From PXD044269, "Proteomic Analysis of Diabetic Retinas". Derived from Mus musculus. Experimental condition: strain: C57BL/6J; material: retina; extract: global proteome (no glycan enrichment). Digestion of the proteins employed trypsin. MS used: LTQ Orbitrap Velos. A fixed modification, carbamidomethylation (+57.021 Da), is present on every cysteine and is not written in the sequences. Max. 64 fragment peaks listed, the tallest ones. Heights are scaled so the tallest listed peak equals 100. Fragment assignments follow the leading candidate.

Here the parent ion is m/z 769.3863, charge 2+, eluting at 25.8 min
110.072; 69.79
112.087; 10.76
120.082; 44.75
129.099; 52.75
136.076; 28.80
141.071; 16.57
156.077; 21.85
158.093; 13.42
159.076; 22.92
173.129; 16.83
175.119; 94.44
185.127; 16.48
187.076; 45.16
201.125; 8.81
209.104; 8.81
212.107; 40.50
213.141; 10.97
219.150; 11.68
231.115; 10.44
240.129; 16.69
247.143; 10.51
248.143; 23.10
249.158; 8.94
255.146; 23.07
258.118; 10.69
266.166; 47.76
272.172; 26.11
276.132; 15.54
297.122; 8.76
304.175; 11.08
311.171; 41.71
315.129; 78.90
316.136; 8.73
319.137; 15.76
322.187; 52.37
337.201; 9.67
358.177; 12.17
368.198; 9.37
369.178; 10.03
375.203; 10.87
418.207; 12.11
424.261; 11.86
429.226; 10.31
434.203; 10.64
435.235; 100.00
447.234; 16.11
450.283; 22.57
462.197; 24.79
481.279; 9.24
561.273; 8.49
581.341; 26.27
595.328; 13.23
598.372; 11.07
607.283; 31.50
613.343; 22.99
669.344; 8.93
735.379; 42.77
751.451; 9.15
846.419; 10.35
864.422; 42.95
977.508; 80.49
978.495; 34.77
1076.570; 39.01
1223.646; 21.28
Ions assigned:
435.235	y3
175.119	y1
977.508	y8
315.129	b3
120.082	imm(F)
864.422	y7
735.379	y6
1076.570	y9
607.283	y5
136.076	imm(Y)
272.172	y2
462.197	b4
255.146	y2-NH3
159.076	a2
1223.646	y10
276.132	int. QF
158.093	y1-NH3
418.207	y3-NH3
219.150	int. FV-CO
375.203	int. QFV
112.087	imm(R-NH3)
434.203	a4
247.143	int. FV
846.419	y7-H2O
368.198	y6²⁺
297.122	b3-H2O
561.273	b5
Peptide matches:
* GEQFVLEKGDYPR (prob. 0.99)
Modified residues: none
Chemical formula: C69H104N18O22
Monoisotopic mass: 1536.7573 Da
Intensity explained: 52%
Cleavages seen: 9 of 12
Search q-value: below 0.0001
Protein match: Beta-crystallin B3 (Crybb3, Q9JJU9)
Species: Mus musculus
Measured neutral mass: 1536.758 Da